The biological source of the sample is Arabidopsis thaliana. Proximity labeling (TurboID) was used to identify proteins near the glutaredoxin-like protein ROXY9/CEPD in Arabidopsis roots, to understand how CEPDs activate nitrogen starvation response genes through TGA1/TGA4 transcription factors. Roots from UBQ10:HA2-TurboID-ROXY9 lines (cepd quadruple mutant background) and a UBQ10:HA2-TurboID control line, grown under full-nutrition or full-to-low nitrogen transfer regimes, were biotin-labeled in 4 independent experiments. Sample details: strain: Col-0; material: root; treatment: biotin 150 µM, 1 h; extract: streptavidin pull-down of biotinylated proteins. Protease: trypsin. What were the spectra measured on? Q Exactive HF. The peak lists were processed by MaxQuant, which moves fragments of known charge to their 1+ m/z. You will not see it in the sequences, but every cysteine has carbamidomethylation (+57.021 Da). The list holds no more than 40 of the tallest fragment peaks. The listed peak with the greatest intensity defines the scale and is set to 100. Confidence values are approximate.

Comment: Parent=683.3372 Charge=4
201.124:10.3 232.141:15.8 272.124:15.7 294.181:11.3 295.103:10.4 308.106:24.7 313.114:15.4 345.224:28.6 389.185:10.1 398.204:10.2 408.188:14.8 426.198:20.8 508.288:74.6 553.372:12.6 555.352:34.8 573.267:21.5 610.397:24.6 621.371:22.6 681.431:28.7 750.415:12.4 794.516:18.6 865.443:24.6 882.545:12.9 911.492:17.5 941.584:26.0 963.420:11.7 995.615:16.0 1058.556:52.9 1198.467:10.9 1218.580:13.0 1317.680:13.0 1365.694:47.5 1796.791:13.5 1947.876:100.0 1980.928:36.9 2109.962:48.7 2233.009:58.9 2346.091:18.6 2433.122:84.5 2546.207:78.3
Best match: ALLSIGIDPATINPNSSYDELYIGR with a calcium ion in place of two protons (+37.947 Da); the site is not settled (90%)
Measured neutral mass: 2729.320 Da
Assignments:
internal-LS: 201.124
y2: 232.141
y3: 345.224
y4: 508.288
b6: 555.352
y5: 621.371
y6: 750.415
y7: 865.443
b13: 1317.680
b19: 1980.928
b20: 2109.962
y20: 2233.009
y21: 2346.091
y22: 2433.122
y23: 2546.207